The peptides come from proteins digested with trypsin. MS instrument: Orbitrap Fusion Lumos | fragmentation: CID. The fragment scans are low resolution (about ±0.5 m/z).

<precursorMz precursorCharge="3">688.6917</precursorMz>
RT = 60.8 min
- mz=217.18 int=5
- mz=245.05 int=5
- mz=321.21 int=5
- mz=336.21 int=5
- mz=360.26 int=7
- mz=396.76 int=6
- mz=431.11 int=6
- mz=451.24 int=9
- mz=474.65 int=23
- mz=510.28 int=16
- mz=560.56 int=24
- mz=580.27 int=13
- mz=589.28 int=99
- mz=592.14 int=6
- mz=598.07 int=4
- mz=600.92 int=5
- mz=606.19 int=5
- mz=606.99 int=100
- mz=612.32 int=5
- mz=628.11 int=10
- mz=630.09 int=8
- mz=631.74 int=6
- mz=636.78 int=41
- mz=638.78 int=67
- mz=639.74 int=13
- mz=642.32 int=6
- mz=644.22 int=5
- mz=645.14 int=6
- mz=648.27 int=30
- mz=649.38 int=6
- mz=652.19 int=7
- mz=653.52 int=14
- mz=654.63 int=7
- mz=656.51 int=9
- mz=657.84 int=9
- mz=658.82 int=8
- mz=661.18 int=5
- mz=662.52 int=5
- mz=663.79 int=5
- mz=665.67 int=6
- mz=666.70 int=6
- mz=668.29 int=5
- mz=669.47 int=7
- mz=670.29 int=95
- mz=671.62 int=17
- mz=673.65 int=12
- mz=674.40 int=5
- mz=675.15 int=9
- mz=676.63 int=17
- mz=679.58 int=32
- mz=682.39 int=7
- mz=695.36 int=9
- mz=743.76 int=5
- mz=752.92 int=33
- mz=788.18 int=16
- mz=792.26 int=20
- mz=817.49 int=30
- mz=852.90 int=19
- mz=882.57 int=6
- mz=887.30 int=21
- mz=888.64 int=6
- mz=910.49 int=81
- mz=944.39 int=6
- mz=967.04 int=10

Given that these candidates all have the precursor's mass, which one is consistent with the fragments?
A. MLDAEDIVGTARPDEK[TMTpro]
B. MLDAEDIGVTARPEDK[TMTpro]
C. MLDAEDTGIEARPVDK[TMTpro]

A
Matched b and y ions per candidate: 23 for A, 20 for B and 15 for C.

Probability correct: 0.99
Peak assignments: y8++ (589.28), y14++ (910.49), y9++ (638.78), b12++ (636.78), y11++ (752.92), y12++ (817.49), y5++ (474.65), b8+ (887.30), y4+ (792.26), y13++ (852.90), b7+ (788.18), y6++ (510.28), y2+ (580.27), y15++ (967.04), b6+ (675.15), y1+ (451.24), y3+ or y10++ (695.36), y4++ (396.76), b9+ (944.39), b4+ (431.11), b2+ (245.05)